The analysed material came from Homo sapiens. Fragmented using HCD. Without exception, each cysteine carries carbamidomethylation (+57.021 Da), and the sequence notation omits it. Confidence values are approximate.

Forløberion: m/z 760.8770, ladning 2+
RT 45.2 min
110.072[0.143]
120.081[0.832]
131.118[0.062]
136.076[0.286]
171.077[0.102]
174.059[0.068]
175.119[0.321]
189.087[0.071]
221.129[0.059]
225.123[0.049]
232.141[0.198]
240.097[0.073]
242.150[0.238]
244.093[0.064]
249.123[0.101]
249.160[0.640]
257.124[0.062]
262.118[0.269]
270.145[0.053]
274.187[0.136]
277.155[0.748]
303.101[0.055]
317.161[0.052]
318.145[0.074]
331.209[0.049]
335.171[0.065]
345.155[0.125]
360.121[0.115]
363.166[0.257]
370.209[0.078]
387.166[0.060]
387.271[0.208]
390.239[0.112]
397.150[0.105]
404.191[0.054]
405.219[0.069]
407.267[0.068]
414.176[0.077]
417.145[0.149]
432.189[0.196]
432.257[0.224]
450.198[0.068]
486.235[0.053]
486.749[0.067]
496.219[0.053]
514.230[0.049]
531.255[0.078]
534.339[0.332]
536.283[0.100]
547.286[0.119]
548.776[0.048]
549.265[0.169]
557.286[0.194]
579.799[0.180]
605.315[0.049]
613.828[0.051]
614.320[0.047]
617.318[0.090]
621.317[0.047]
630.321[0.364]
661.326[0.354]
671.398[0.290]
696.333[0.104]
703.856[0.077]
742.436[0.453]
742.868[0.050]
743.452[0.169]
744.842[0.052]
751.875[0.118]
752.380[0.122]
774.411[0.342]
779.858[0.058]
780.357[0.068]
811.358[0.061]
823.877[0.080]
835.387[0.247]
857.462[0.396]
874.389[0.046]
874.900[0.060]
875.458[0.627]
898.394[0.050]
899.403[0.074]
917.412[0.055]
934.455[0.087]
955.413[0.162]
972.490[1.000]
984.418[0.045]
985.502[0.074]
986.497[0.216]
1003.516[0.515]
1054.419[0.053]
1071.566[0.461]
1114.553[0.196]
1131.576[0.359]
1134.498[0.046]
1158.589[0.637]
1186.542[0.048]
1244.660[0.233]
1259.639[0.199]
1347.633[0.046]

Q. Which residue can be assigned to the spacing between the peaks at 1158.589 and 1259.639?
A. The peaks are 101.050 apart, matching threonine (T) with residue mass 101.048.

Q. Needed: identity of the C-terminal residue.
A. Arginine, i.e. R.

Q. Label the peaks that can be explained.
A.
ion	m/z
y1	175.119
y2	274.187
y3	387.271
y4	534.339
y5	671.398
y6	742.436
y7	857.462
y8	972.490
y8²⁺	486.749
y9	1071.566
y9²⁺	536.283
y10	1158.589
y10²⁺	579.799
y11	1259.639
y11²⁺	630.321
y12²⁺	703.856
b3	262.118
b4	363.166
b5	450.198
b6	549.265
y11-H2O²⁺	621.317
b4-H2O	345.155
b5-H2O	432.189
b6-H2O	531.255
a4	335.171
prec-H2O²⁺	751.875
internal TS-H2O	171.077
internal TS	189.087
internal FT-CO	221.129
internal FT	249.123
imm. H	110.072
imm. F	120.081
prec-H2O²⁺ 13C	752.380

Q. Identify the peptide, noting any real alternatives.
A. GGFTSVDDAHFLVR
Match probability: 99%